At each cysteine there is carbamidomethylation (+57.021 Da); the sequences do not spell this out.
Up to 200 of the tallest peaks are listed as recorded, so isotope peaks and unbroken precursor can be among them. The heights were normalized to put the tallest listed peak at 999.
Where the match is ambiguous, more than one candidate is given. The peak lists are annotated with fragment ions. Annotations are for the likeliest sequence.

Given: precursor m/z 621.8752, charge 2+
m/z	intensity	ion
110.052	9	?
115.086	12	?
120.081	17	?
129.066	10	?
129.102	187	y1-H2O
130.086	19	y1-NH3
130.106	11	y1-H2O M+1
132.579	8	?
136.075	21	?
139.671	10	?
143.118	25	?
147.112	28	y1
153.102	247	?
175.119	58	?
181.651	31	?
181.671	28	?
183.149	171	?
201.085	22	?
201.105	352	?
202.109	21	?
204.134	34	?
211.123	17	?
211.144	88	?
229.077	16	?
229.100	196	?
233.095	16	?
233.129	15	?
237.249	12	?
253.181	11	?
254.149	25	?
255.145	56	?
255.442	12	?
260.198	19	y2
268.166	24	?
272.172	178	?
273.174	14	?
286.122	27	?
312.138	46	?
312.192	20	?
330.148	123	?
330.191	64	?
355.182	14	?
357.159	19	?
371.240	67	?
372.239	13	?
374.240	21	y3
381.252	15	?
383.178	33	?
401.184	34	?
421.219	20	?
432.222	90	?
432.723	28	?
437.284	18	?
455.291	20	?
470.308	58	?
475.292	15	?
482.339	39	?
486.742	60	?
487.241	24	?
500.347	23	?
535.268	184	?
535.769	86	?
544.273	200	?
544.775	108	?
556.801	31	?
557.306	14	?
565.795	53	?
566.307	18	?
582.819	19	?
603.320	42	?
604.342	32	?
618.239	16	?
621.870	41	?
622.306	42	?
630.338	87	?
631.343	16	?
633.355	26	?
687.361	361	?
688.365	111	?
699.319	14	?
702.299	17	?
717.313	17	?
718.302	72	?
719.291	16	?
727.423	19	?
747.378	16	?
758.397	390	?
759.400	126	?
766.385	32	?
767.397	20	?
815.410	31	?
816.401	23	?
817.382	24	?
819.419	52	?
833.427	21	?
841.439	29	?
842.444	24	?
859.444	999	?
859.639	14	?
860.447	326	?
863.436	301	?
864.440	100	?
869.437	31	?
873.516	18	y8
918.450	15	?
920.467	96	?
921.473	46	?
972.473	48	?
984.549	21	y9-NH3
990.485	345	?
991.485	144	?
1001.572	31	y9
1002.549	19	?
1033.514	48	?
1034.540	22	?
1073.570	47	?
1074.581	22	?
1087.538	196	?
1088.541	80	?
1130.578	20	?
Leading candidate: KIQAEVLSNLK (90%)
Chemical formula: C55H99N15O17 | Backbone bonds with an ion: 5 of 10 | From protein: Conserved protein (Rv3718c, I6XI16) | Location: 130-140 | Residues whose order the peaks leave open: K1-I2, A4-S8
Probably co-isolated: GVPMTAGCVVPR, charge 2, m/z 622.32; its peaks: y1 175.119, b3 254.149, y2 272.172, y3 371.240, y4 470.308, y5 630.338, y6 687.361, y7 758.397, y8 859.444, b10 972.473, y9 990.485, y10 1087.538

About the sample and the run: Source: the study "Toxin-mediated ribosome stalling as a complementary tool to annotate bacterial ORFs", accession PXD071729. The sample was sourced from Mycobacterium tuberculosis H37Rv. Proteins were cut into peptides with trypsin. The measurements were made on Orbitrap Eclipse.